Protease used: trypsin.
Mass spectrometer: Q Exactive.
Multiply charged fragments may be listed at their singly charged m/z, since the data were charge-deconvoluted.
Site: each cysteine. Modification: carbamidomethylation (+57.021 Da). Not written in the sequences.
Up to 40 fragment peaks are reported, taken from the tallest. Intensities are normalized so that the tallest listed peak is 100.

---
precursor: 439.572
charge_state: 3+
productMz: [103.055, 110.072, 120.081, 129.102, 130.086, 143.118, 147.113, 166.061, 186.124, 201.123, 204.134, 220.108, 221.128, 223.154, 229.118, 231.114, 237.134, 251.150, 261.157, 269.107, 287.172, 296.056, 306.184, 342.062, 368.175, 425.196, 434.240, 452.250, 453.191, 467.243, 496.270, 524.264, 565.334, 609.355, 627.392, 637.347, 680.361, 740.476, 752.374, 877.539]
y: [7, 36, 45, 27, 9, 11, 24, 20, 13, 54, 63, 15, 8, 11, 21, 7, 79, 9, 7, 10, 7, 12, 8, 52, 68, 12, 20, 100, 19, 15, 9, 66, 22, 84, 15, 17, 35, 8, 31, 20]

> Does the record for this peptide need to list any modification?
No reportable modification.

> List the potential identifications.
- VHMVGIDIFTGK (secure, 99%)

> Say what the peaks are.
y_4 at 452.250 | a_6 at 609.355 | b_2 at 237.134 | b_3 at 368.175 | b_5 at 524.264 | y_2 at 204.134 | int ID-CO at 201.123 | imm F at 120.081 | imm H at 110.072 | y_6 at 680.361 | b_7 at 752.374 | y_1-H2O at 129.102 | y_1 at 147.113 | y_5 at 565.334 | int ID at 229.118 | y_4-H2O at 434.240 | b_6 at 637.347 | b_4 at 467.243 | y_2-H2O at 186.124 | int HMVG at 425.196 | int HM at 269.107 | y_1-NH3 at 130.086 | a_5 at 496.270 | int MV at 231.114 | y_3-H2O at 287.172